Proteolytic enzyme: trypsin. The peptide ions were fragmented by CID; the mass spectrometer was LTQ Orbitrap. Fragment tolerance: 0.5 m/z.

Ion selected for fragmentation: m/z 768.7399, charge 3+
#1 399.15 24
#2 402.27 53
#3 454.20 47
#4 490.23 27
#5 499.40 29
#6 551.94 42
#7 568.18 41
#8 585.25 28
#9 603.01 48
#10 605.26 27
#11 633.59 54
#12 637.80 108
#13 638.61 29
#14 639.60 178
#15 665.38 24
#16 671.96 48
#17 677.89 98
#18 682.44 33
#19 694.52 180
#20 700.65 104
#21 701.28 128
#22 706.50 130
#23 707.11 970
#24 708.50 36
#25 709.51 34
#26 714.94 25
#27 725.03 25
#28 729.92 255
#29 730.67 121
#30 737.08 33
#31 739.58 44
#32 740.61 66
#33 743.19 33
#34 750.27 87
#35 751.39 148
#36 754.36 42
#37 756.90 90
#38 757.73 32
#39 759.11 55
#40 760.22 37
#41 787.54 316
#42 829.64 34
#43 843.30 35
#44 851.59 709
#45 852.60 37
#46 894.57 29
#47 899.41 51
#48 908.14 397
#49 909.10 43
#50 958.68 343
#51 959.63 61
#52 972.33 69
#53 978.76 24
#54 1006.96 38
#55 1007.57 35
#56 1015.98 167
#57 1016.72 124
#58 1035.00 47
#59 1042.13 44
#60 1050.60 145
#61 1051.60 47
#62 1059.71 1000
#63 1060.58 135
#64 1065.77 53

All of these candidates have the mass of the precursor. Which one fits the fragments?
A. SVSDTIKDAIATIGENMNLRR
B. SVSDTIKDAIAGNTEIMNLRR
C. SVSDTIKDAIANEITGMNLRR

Pick A, SVSDTIKDAIATIGENMNLRR. b and y ions matched: 15 for A, 13 for B and 12 for C.

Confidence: 0.99
Peak assignments: 637.80 y11(2+); 694.52 y12(2+); 729.92 y13(2+); 787.54 y14(2+); 851.59 y15(2+); 908.14 y16(2+); 958.68 y17(2+); 639.60 y17(3+); 1015.98 y18(2+); 1059.71 y19(2+); 707.11 y19(3+); 490.23 b5; 751.39 b15(2+); 1050.60 y19-H2O(2+); 585.25 b6-H2O; 677.89 y18(3+) or b14-H2O(2+)